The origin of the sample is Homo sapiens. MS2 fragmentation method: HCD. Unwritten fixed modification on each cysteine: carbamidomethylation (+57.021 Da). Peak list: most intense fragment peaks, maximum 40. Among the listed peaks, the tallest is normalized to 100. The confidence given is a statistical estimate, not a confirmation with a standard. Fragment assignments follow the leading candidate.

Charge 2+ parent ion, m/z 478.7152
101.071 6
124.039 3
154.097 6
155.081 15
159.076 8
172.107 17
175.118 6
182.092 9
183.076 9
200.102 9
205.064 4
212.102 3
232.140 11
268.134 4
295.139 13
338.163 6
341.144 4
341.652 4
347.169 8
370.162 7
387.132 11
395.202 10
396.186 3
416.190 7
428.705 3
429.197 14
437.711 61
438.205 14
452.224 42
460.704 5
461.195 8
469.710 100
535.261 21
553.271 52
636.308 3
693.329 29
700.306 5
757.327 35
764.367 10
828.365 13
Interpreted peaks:
mz,ion
101.071,a1
159.076,TG internal
172.107,a2
175.118,y1
182.092,b2-H2O
183.076,b2-NH3
200.102,b2
205.064,GM[+15.9949] internal
232.140,y2
268.134,y5-H2O^2
341.652,y6-H2O^2
370.162,y7-H2O^2
387.132,b4-NH3
395.202,y3
452.224,y4
469.710,precursor-H2O^2
535.261,y5-H2O
553.271,y5
636.308,y6-CH4SO
693.329,y7-CH4SO
700.306,y6
757.327,y7
764.367,y8-CH4SO
828.365,y8
Candidate sequences:
- QAGM[+15.9949]TGYGR: very strong, 99%
Modified residues: oxidation on M4
Theoretical neutral mass: 955.4182 Da
Matched intensity: 71%
Bonds covered: 8 of 8
Protein: Transgelin (TAGLN, Q01995)
Protein positions: 187-195
Precursor neutral mass: 955.416 Da
Residues the ladder does not order: none